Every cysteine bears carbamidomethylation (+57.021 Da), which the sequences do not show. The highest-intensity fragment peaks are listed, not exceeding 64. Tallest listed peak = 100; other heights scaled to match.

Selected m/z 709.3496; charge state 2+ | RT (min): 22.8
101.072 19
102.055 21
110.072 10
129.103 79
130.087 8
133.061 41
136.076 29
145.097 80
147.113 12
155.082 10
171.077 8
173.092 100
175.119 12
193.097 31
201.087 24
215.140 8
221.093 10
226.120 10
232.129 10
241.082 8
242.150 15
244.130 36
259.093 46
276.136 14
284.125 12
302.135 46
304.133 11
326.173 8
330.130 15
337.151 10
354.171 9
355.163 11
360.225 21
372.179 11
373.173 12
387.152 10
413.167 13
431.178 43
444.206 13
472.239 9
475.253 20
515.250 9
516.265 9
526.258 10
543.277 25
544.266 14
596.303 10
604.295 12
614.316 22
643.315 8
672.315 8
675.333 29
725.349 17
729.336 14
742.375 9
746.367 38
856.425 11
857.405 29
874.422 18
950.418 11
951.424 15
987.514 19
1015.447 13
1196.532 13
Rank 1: TAEELQAAEDKVN, 99%
Modified residues: none | Formula: C58H96N16O25 | Monoisotopic mass: 1416.6733 Da | Error: +8.0 ppm | Explained intensity: 68% | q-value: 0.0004 | Measured neutral mass: 1416.685 Da | Peptide ends: one end was not made by the enzyme | Residues whose order the peaks leave open: T1-A2
Assignments: [(173.09, "b2"), (145.10, "a2"), (302.14, "b3"), (259.09, "int EE"), (431.18, "b4"), (133.06, "y1"), (746.37, "y7"), (244.13, "int DK"), (857.41, "y8-NH3"), (675.33, "y6"), (201.09, "int AE"), (102.06, "imm. E"), (360.23, "y3"), (475.25, "y4"), (987.51, "y9"), (101.07, "imm. Q"), (874.42, "y8"), (725.35, "b7-H2O"), (242.15, "int LQ"), (330.13, "int AEE"), (729.34, "y7-NH3"), (544.27, "b5"), (413.17, "b4-H2O"), (444.21, "int AEDK"), (284.13, "b3-H2O"), (604.30, "y5"), (373.17, "int EDK"), (856.43, "y8-H2O"), (355.16, "int EDK-H2O"), (372.18, "int EEL"), (155.08, "b2-H2O"), (387.15, "int AAED"), (232.13, "y2"), (516.27, "a5"), (472.24, "int EDKV"), (672.32, "b6"), (643.32, "b12++"), (241.08, "int EE-H2O")]

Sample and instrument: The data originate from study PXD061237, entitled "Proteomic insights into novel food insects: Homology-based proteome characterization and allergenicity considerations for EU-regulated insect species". Sample details: material: dried whole insect powder. Proteolysis: trypsin. Measured on Q Exactive HF.